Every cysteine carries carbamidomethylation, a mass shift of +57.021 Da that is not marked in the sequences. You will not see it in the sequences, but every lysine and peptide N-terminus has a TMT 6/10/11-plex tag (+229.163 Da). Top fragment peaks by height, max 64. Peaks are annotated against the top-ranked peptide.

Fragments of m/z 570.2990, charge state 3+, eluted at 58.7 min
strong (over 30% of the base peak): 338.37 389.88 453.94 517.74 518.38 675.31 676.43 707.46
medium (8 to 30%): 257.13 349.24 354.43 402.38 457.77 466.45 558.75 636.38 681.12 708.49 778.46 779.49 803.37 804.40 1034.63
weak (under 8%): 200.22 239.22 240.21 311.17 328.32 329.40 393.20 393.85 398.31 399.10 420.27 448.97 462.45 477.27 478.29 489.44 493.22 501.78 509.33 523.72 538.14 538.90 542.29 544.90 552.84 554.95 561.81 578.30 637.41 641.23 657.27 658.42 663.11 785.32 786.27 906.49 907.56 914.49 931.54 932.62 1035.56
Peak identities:
338.37  y7++
349.24  y3
354.43  b5++
389.88  b6++
402.38  y8++
420.27  y4
453.94  b7++
466.45  y9++
477.27  y5
478.29  y5 isotope
489.44  b3
501.78  y10++
517.74  b8++
578.30  y6
636.38  b4
637.41  b4 isotope
675.31  y7
676.43  y7 isotope
681.12  b12++
707.46  b5
708.49  b5 isotope
778.46  b6
779.49  b6 isotope
803.37  y8
804.40  y8 isotope
906.49  b7
907.56  b7 isotope
914.49  y9-NH3
931.54  y9
932.62  y9 isotope
1034.63  b8
1035.56  b8 isotope
Likeliest peptide: TSAFAAQQPTGASSR (confidence 99%)
Formula: C69[13C]4H118N21[15N]O25; Mass error: +0.5 ppm; Explained intensity: 75%; Backbone bonds with an ion: 10 of 14; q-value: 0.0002; Protein match: Sec1-like protein (PAPYR_4710, A0ABQ8UJK4); Taxon: Paratrimastix pyriformis; Stretches of unproven order: T1-A3, S13-R15

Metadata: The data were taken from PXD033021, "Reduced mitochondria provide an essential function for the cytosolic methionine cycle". organism=Paratrimastix pyriformis. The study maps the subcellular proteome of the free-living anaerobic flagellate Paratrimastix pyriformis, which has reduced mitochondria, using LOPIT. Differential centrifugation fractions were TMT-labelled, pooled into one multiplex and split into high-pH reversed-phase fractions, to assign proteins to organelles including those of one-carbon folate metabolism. Digestion protease: trypsin. Which instrument and fragmentation? Orbitrap Fusion and CID. Expect fragment mass errors of up to 0.5 m/z.